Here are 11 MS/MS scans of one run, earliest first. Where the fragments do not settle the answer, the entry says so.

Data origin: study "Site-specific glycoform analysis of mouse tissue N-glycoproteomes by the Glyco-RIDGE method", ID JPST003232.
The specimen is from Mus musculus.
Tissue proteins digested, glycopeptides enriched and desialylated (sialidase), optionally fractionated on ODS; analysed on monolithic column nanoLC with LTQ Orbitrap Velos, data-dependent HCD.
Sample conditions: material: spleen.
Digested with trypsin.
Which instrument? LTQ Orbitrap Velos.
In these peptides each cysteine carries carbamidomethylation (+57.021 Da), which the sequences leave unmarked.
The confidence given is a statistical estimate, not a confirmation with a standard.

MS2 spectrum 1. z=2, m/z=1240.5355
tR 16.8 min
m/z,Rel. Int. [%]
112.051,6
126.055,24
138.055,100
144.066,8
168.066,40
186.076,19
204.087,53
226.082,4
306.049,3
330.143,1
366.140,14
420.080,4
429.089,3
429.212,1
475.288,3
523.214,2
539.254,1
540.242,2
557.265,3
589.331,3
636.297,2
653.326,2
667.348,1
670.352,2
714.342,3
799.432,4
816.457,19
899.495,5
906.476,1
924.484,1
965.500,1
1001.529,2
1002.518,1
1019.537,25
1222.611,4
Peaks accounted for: y4 at 475.288, y5 at 589.331, b4 at 429.212, b5 at 557.265, b6 at 670.352, b5-H2O at 539.254, b5-NH3 at 540.242, b6-NH3 at 653.326, HexNAc fragment at 138.055, HexNAc fragment at 144.066, HexNAc-2H2O at 168.066, HexNAc-H2O at 186.076, HexNAc at 204.087, HexHexNAc at 366.140, Y0 at 816.457, Y1 at 1019.537, Y2 at 1222.611, internal NSQ at 330.143
Potential peptides:
#1 LN[+1663.6082]NSQIK, 90%

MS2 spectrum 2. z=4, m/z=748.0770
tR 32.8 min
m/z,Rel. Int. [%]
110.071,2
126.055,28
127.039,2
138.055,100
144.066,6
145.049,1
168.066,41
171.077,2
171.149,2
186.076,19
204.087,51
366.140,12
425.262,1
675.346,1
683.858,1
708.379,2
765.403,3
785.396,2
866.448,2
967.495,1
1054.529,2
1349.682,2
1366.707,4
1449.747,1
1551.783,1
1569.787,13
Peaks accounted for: y3 at 425.262, y6 at 708.379, y7 at 765.403, y8 at 866.448, y9 at 967.495, y10 at 1054.529, a2 at 171.149, HexNAc fragment at 138.055, HexNAc fragment at 144.066, HexNAc-2H2O at 168.066, HexNAc-H2O at 186.076, HexNAc at 204.087, HexHexNAc at 366.140, Y0^2 at 683.858, Y1^2 at 785.396, Y0 at 1366.707, Y1 at 1569.787, Imm-H at 110.071
Potential peptides:
#1 VVN[+1622.5816]STTGPGEHLR, 90%

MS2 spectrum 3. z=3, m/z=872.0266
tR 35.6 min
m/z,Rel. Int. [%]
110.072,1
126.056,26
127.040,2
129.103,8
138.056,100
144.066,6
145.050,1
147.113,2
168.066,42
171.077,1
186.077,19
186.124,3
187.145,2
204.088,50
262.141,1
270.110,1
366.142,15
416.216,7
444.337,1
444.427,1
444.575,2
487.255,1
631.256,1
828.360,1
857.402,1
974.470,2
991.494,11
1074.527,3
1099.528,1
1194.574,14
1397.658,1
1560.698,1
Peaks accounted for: y1 at 147.113, b6 at 631.256, y1-H2O at 129.103, b8-NH3 at 828.360, HexNAc fragment at 138.056, HexNAc fragment at 144.066, HexNAc-2H2O at 168.066, HexNAc-H2O at 186.077, HexNAc at 204.088, HexHexNAc at 366.142, Y0 at 991.494, Y1 at 1194.574, Y2 at 1397.658
Potential peptides:
#1 LGACN[+1622.5816]DTLK, 90%

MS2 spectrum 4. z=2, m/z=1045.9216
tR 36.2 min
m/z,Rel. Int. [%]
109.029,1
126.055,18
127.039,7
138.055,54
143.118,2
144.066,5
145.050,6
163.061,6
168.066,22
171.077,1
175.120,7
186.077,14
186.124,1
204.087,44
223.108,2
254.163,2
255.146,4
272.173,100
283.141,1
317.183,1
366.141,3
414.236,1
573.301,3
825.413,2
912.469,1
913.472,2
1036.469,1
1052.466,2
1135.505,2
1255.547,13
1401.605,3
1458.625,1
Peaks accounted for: y1 at 175.120, y2 at 272.173, y5 at 573.301, y2-H2O at 254.163, y2-NH3 at 255.146, a2 at 223.108, HexNAc fragment at 138.055, HexNAc fragment at 144.066, HexNAc-2H2O at 168.066, HexNAc-H2O at 186.077, HexNAc at 204.087, HexHexNAc at 366.141, Y0 at 1052.466, Y1 at 1255.547, Y1+Fuc at 1401.605, Y2 at 1458.625
Potential peptides:
#1 SYN[+1038.3751]DSVDPR, 90%

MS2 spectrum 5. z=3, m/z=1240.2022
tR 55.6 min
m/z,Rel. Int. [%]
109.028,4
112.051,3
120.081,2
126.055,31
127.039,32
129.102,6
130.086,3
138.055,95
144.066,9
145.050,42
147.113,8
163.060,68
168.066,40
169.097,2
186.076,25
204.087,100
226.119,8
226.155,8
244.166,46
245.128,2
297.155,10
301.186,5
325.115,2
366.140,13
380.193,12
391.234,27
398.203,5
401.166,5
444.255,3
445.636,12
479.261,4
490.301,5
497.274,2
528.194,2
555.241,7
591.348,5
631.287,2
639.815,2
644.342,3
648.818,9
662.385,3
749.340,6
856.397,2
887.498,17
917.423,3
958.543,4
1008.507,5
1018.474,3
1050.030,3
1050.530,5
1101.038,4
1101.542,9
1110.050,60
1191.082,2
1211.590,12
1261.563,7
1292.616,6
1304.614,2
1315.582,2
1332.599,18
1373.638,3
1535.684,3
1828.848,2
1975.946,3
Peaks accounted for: y1 at 147.113, y2 at 244.166, y3 at 391.234, y4 at 490.301, y5 at 591.348, y6 at 662.385, y8 at 887.498, y8^2 at 444.255, y9 at 958.543, y1-H2O at 129.102, y1-NH3 at 130.086, y2-H2O at 226.155, HexNAc fragment at 138.055, HexNAc fragment at 144.066, HexNAc-2H2O at 168.066, HexNAc-H2O at 186.076, HexNAc at 204.087, HexHexNAc at 366.140, Hex2HexNAc at 528.194, Y0^2 at 1008.507, Y1^2 at 1110.050, Y2^2 at 1211.590, Y3^2 at 1292.616, Y4^2 at 1373.638, internal PA at 169.097, internal PQ at 226.119, internal FP at 245.128, internal APQ at 297.155, internal PQAT at 398.203, internal PQATV at 497.274, internal PQATVF at 644.342, Imm-F at 120.081
Potential peptides:
#1 RSN[+1702.5813]STPATNEAPQATVFPK, 90%

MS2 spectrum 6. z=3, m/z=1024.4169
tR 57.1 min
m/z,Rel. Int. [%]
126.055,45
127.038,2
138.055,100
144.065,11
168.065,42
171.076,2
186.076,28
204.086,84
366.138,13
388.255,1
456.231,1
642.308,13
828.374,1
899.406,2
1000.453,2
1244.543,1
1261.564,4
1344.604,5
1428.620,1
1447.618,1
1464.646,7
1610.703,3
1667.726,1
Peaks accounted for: y4 at 456.231, y5 at 642.308, y7 at 828.374, y8 at 899.406, y9 at 1000.453, HexNAc fragment at 138.055, HexNAc fragment at 144.065, HexNAc-2H2O at 168.065, HexNAc-H2O at 186.076, HexNAc at 204.086, HexHexNAc at 366.138, Y0 at 1261.564, Y1 at 1464.646, Y1+Fuc at 1610.703, Y2 at 1667.726
Potential peptides:
#1 N[+1809.6661]FTAADWGHSR, 90%

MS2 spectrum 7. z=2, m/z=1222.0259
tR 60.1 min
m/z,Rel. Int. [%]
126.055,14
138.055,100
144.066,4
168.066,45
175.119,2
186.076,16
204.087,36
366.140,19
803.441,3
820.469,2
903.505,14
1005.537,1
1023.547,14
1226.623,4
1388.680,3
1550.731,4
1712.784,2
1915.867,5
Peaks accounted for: none
Potential peptides: not identified

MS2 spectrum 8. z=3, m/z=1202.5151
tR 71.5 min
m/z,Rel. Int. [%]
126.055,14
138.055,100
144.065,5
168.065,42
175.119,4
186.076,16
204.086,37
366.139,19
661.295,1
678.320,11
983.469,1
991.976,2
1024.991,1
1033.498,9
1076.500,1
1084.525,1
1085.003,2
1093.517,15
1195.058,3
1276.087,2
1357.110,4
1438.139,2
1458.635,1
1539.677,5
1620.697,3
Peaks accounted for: none
Potential peptides: none found

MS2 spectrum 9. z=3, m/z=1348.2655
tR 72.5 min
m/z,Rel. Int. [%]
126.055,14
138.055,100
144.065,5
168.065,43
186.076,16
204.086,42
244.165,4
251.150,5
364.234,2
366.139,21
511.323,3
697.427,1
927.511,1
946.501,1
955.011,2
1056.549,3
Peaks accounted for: y2 at 244.165, y5 at 511.323, y7 at 697.427, y9 at 927.511, b2 at 251.150, b3 at 364.234, HexNAc fragment at 138.055, HexNAc fragment at 144.065, HexNAc-2H2O at 168.065, HexNAc-H2O at 186.076, HexNAc at 204.086, HexHexNAc at 366.139, Y0^2 at 955.011, Y1^2 at 1056.549
Potential peptides:
#1 LHINYNNLTESVGPLPK plus an N-glycan near 2134 Da; its composition is open, 90%

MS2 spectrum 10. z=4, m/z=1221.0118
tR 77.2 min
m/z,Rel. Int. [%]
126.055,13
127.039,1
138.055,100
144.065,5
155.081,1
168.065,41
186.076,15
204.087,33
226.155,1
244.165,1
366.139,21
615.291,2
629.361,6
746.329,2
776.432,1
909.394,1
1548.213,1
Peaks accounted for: none
Potential peptides: unknown

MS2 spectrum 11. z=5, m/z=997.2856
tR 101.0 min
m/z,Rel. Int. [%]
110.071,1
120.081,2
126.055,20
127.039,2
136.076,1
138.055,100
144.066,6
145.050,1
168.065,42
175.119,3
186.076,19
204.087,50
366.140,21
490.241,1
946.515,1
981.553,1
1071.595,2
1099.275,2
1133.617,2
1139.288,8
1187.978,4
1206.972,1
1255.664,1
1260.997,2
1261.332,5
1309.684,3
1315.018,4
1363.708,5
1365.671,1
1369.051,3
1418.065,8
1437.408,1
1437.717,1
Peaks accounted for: none
Potential peptides: no reliable match